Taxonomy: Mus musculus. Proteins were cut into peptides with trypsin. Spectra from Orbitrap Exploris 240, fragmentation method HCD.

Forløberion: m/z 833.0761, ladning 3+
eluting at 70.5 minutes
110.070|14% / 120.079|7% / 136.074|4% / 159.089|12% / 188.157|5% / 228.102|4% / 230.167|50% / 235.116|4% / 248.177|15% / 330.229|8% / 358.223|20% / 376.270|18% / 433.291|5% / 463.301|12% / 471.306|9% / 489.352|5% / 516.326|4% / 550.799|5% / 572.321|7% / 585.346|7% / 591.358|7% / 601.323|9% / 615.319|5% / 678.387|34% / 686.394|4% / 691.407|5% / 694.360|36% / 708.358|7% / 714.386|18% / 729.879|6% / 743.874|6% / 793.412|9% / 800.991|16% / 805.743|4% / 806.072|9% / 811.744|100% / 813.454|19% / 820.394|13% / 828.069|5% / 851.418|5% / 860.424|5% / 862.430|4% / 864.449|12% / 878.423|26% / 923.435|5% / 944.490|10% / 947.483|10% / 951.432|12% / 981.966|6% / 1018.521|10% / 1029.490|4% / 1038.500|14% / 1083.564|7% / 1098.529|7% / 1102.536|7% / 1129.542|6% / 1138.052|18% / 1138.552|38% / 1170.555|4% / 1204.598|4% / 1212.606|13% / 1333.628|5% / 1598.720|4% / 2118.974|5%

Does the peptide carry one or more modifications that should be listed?
Yes, the peptide is modified: a TMT 6/10/11-plex tag on the N-terminus, oxidation on M11 and a TMT 6/10/11-plex tag on K17.

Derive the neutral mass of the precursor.
Evaluating 3 × (m/z − 1.00728) gives 2496.206 Da.

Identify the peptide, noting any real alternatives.
* (+229.16)-QINEVMREWAM(+15.99)ADSQSK(+229.16) 99%

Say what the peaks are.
[(159.089, "immonium W"), (230.167, "whole tag"), (330.229, "a1"), (358.223, "b1"), (376.270, "y1"), (463.301, "y2"), (471.306, "b2"), (550.799, "b7(2+)"), (585.346, "b3"), (591.358, "y3"), (615.319, "b8(2+)"), (678.387, "y4"), (686.394, "a4"), (708.358, "b9(2+)"), (714.386, "b4"), (743.874, "b10(2+)"), (793.412, "y5"), (811.744, "precursor-CH4SO(3+)"), (813.454, "b5"), (864.449, "y6"), (944.490, "b6"), (947.483, "y7-CH4SO"), (1018.521, "y8-CH4SO"), (1083.564, "b7-NH3"), (1204.598, "y9-CH4SO"), (1212.606, "b8-NH3")]